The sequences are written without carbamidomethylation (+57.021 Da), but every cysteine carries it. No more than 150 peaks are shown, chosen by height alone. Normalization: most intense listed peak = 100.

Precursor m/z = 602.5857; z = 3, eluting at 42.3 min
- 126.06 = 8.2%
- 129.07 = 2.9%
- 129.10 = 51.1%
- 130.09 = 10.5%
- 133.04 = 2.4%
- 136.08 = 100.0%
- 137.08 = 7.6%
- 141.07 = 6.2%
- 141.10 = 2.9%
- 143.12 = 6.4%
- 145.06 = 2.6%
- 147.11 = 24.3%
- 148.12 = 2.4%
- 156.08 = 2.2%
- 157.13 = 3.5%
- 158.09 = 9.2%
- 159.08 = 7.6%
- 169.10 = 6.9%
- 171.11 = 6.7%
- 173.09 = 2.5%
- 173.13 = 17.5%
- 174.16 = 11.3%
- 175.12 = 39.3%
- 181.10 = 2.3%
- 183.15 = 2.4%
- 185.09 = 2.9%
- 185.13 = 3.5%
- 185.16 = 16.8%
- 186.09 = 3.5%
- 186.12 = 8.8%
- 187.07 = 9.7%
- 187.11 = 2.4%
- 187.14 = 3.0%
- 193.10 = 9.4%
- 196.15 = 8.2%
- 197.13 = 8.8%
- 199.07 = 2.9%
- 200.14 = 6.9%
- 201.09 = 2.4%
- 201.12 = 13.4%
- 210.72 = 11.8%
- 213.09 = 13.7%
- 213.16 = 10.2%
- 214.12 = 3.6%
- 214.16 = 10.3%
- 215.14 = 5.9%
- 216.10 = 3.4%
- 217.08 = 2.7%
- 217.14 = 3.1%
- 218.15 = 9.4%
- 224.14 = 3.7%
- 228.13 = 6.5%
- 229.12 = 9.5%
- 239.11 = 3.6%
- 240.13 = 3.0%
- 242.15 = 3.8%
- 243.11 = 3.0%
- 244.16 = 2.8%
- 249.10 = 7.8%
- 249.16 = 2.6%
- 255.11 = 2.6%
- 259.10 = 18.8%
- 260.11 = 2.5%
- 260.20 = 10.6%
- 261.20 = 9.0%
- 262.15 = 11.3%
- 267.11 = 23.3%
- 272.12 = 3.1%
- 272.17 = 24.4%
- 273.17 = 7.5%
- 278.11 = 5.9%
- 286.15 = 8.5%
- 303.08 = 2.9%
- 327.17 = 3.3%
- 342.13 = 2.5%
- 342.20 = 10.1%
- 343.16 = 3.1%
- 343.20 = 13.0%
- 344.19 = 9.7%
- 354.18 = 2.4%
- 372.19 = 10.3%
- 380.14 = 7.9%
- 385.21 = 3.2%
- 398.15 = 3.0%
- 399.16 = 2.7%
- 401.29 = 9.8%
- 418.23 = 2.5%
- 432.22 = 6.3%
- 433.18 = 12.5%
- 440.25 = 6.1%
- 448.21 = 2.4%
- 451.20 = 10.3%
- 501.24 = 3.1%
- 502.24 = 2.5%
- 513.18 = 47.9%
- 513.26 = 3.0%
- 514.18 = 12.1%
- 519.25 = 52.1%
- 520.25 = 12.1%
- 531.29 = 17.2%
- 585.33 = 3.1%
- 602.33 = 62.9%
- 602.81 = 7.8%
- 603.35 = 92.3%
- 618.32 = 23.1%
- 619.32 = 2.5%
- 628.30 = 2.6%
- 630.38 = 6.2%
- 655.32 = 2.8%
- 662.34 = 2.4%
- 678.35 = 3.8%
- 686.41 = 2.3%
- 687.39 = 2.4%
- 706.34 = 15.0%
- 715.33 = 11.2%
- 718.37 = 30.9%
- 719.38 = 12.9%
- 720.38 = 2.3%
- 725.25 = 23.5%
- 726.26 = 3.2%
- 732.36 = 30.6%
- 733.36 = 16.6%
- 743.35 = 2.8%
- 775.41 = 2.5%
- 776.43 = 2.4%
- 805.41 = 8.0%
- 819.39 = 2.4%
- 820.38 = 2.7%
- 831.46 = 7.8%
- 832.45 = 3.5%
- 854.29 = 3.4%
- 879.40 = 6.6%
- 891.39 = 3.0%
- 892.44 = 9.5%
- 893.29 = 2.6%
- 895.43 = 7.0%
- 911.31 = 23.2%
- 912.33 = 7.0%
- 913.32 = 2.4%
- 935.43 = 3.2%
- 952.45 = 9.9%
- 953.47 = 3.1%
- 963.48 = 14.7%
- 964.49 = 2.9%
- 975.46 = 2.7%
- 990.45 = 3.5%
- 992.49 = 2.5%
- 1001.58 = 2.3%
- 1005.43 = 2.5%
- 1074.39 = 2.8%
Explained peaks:
- 175.12: y_1
- 432.22: y_3
- 519.25: y_4
- 618.32: y_5
- 732.36: y_6
- 895.43: y_7
- 952.45: y_8
- 267.11: b_2
- 398.15: b_3
- 513.18: b_4
- 725.25: b_6
- 854.29: b_7
- 911.31: b_8
- 1074.39: b_9
- 158.09: y_1-NH3
- 286.15: y_2-NH3
- 501.24: y_4-H2O
- 715.33: y_6-NH3
- 935.43: y_8-NH3
- 249.10: b_2-H2O
- 380.14: b_3-H2O
- 239.11: a_2
- 342.13: int(PDE)
- 136.08: imm Y
- 137.08: imm Y isotope
- 514.18: b_4 isotope
- 520.25: y_4 isotope
- 619.32: y_5 isotope
- 726.26: b_6 isotope
- 733.36: y_6 isotope
Proposed sequence: HEMDPDEGYNVSEQR 0.99
Mods: none
Precursor error: +1.7 ppm
Bond coverage: 11 of 14
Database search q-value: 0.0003
Measured neutral mass: 1804.735 Da
Stretches of unproven order: H1-E2, P5-D6, E13-Q14
Apparently also in the isolation window: QLASVTVEDSR [z=2] - b_2 242.15, y_2 262.15, y_6 706.34, y_7 805.41, y_8 892.44, y_9 963.48

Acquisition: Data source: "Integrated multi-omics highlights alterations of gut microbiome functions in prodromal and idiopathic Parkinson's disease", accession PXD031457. The sample: organism: human gut metagenome; material: feces. Peptides were generated by digestion with trypsin. Instrument of acquisition: Q Exactive HF.